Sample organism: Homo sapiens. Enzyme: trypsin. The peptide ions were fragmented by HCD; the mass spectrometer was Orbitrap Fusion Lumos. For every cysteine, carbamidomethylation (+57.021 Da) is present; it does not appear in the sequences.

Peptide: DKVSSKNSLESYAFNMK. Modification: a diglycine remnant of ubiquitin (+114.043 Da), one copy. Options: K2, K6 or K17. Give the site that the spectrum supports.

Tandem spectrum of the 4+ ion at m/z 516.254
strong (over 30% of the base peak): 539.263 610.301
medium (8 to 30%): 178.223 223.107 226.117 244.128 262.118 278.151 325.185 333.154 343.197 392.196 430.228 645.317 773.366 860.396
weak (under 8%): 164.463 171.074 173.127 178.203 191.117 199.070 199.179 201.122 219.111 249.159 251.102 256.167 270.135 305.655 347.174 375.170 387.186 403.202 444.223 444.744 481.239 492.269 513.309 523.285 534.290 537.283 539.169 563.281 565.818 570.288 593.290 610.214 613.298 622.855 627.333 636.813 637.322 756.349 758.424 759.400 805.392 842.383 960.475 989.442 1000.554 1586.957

The site is K6, that is, DKVSSK(+114.04)NSLESYAFNMK. When tested against b2 at 244.128, b3 at 343.197 and b4 at 430.228, the placement at K6 holds and the placement at K2 does not. Ion evidence (y2 at 278.151, y4 at 539.263 and y5 at 610.301) fits K6, not K17.

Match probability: 99%
Explained peaks: 610.301 y5, 539.263 y4, 392.196 y3, 860.396 y7, 773.366 y6, 226.117 b2-H2O, 244.128 b2, 223.107 SY-CO internal, 343.197 b3, 278.151 y2, 262.118 FN internal, 430.228 b4, 333.154 AFN internal, 645.317 b11++, 325.185 b3-H2O, 989.442 y8, 636.813 b11-NH3++, 375.170 y3-NH3, 960.475 b8, 305.655 y5++, 251.102 SY internal, 173.127 SL-CO internal, 842.383 y7-H2O, 270.135 y4++, 593.290 b10-NH3++, 444.223 SK(+114.04)N internal, 191.117 AF-CO internal, 387.186 y6++, 201.122 SL internal, 759.400 b6, 219.111 AF internal, 537.283 b9++